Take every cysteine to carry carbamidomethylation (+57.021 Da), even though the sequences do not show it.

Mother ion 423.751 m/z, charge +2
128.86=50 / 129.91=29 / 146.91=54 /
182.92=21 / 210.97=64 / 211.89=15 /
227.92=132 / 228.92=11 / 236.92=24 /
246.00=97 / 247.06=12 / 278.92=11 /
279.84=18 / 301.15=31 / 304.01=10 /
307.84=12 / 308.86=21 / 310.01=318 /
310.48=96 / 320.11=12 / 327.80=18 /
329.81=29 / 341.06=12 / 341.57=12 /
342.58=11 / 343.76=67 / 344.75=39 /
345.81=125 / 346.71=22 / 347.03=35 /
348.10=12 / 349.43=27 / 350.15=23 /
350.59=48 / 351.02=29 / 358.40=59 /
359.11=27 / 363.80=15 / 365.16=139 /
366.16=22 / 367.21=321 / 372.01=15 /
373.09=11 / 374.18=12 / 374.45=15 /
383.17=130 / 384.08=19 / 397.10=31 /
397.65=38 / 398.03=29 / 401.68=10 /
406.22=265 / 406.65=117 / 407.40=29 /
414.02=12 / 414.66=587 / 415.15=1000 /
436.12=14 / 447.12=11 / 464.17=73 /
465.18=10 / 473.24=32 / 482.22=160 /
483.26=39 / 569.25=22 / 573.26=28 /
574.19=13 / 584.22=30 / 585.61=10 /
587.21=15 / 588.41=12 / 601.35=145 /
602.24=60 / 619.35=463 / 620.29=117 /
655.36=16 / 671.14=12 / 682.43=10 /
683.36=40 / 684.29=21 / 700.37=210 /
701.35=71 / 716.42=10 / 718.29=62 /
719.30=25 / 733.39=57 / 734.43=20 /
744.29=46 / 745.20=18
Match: INHVHVK
Match confidence: 99%
Calculated mass: 845.4872 Da
Explained intensity: 56%
Bond coverage: 6 of 6
Measured neutral mass: 845.487 Da
Stretches of unproven order: none
Fragment assignments: 210.97: b2-NH3+; 246.00: y2+; 310.01: y5++; 365.16: b3+; 367.21: y6++; 383.17: y3+; 384.08: y3+ isotope; 415.15: precursor-H2O++; 464.17: b4+; 465.18: b4+ isotope; 482.22: y4+; 483.26: y4+ isotope; 573.26: a5+; 584.22: b5-NH3+; 601.35: b5+; 619.35: y5+; 620.29: y5+ isotope; 683.36: b6-NH3+; 684.29: b6-NH3+ isotope; 700.37: b6+; 701.35: b6+ isotope; 733.39: y6+; 734.43: y6+ isotope

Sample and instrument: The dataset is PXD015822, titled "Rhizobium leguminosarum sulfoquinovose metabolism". The sample comes from Rhizobium cf. leguminosarum. Whole-cell lysates in SDS buffer, acetone precipitation, urea/thiourea resuspension, TCEP reduction, chloroacetamide alkylation, overnight trypsin digestion, C18 StageTip cleanup; label-free DDA on LTQ Orbitrap Elite. The sample was digested using trypsin. Instrument and fragmentation method: LTQ Orbitrap Elite, CID. Fragment m/z values are accurate only to about 0.5.